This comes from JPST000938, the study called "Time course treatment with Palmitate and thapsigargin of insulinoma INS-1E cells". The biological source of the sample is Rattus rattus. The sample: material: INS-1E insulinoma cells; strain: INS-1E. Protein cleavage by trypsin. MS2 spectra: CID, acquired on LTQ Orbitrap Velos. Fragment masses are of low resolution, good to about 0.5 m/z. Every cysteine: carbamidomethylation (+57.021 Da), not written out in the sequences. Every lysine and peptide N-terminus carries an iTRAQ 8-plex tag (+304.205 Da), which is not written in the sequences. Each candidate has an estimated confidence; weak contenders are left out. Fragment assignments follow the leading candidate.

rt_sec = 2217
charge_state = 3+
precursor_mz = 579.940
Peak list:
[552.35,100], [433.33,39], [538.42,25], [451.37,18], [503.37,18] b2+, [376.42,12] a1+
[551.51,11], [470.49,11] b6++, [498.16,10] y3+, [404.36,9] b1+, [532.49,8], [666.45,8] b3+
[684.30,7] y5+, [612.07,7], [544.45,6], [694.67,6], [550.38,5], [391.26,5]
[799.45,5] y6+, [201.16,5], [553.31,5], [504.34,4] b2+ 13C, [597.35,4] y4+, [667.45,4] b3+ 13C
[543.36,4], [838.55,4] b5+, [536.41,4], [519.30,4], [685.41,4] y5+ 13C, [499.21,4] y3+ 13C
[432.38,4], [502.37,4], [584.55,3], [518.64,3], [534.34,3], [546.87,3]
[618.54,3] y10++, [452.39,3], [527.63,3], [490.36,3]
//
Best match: VVYGDTDSVM[Dioxidation]CR 90%
Elemental formula: C64[13C]7H116N19[15N]O26S2; Calculated mass: 1736.8016 Da; Intensity explained: 27%; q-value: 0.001; Source protein: DNA polymerase delta catalytic subunit (Pold1, O54747); Stretches of unproven order: G4-D5, M10-R12